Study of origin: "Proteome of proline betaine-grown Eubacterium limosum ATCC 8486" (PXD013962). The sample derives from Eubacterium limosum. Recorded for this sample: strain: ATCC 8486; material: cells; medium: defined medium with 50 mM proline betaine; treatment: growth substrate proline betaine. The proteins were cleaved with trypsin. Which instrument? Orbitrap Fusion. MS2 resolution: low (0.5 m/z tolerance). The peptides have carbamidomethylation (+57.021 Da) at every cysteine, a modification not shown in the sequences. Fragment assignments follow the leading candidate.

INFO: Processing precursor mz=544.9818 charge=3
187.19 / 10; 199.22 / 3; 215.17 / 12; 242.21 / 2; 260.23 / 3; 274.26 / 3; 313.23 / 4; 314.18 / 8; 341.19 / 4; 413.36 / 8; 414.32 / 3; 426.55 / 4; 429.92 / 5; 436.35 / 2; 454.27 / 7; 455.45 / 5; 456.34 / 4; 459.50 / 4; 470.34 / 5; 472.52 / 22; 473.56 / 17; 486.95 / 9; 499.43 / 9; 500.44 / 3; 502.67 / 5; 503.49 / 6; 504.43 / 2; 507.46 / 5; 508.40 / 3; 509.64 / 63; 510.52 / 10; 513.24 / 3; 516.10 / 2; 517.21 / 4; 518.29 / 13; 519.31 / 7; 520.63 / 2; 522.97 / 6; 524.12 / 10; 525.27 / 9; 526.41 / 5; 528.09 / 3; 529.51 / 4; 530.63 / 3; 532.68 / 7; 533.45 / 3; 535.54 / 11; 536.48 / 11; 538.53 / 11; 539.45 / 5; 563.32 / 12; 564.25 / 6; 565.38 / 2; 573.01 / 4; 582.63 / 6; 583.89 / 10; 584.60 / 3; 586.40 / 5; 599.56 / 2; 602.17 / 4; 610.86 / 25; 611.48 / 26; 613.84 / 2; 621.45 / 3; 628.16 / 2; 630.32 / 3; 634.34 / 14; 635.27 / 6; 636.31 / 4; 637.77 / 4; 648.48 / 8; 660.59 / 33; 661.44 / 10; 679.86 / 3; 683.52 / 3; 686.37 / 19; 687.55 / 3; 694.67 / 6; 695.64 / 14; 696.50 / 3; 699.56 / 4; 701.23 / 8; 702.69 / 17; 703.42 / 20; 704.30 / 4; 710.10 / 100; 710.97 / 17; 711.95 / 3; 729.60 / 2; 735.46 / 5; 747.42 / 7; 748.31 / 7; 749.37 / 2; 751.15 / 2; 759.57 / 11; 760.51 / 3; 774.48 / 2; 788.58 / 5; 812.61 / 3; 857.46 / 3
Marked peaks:
  187.19 a2 or y3²⁺
  215.17 b2
  260.23 y2
  314.18 b3
  413.36 b4
  414.32 b4 isotope
  470.34 b5
  610.86 y12²⁺
  660.59 y13²⁺
  710.10 y14²⁺
Possible identities: {"TIVVGASPTPHAEILK": "confident"}
Modifications: none
Chemical formula: C74H125N19O22
Precursor mass error: -0.7 ppm
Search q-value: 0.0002
Residues the ladder does not order: T1-I2, A6-I14, L15-K16